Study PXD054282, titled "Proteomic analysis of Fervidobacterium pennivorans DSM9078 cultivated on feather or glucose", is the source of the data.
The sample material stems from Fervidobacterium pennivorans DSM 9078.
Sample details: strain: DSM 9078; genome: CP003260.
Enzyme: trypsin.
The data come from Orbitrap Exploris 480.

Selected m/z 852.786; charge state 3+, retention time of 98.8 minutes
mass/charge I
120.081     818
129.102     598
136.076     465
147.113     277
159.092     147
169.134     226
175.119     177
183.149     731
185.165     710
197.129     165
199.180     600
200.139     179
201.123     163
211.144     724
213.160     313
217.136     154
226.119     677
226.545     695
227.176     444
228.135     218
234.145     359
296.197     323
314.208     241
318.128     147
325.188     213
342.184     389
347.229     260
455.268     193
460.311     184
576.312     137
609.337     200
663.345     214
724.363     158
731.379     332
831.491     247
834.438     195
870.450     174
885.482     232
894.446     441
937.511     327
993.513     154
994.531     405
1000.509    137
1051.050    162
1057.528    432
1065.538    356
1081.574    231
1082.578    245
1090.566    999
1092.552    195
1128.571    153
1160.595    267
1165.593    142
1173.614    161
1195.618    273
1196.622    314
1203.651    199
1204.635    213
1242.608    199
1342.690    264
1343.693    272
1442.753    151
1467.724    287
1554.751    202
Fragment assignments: y1 = 175.119, y5 = 609.337, y7 = 885.482, y8 = 1000.509, y9 = 1057.528, y10 = 1128.571, y11 = 1242.608, y13 = 1467.724, y14 = 1554.751, y19(2+) = 1065.538, y21(2+) = 1165.593, b2 = 227.176, b3 = 314.208, y16-17(2+) = 894.446, b3-18 = 296.197, a2 = 199.180, int PLDHL = 576.312, int PLDHLS = 663.345, imm F = 120.081, imm Y = 136.076
Leading candidate: LLSLPLDHLSPQNAGDYLSVFTR
Probability: 0.99
Modifications: none
Monoisotopic mass: 2555.3384 Da
Bond coverage: 12 of 22
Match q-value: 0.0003
Protein match: ABC-type multidrug transport system, ATPase and permease component (Ferpe_1072, H9UCD5)
Species: Fervidobacterium pennivorans
Precursor neutral mass: 2555.336 Da
Order not fixed by the main ion series: P5-L9, P11-Q12, Y17-L18, S19-T22